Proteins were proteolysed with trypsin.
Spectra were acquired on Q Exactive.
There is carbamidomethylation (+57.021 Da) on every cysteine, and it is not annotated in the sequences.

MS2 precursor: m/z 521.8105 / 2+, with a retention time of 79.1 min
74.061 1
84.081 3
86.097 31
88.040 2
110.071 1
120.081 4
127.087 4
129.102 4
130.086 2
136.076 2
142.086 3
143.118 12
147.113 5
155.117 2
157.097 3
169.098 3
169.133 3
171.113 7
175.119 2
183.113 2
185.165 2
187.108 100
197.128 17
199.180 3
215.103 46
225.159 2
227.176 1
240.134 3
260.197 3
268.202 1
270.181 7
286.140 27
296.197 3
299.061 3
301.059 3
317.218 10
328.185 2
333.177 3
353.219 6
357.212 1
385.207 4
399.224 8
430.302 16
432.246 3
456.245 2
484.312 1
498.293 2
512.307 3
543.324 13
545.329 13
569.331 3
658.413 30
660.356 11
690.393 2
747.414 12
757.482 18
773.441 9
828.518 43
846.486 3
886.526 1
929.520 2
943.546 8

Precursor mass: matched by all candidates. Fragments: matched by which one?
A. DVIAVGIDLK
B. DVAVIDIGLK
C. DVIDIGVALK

DVAVIDIGLK, listed as B. Matching the b and y ions to the spectrum gives 8 for A, 12 for B and 6 for C.

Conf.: secure, 99%
Peak annotations: 84.081: Imm-K-NH3; 86.097: Imm-L/I; 88.040: a1; 129.102: y1-H2O; 130.086: y1-NH3; 143.118: internal VA-CO; 147.113: y1; 171.113: internal VA; 187.108: a2; 215.103: b2; 260.197: y2; 270.181: internal VAV; 286.140: b3; 317.218: y3; 328.185: internal VID; 357.212: a4; 385.207: b4; 399.224: internal AVID; 430.302: y4; 498.293: b5; 545.329: y5; 658.413: y6; 757.482: y7; 828.518: y8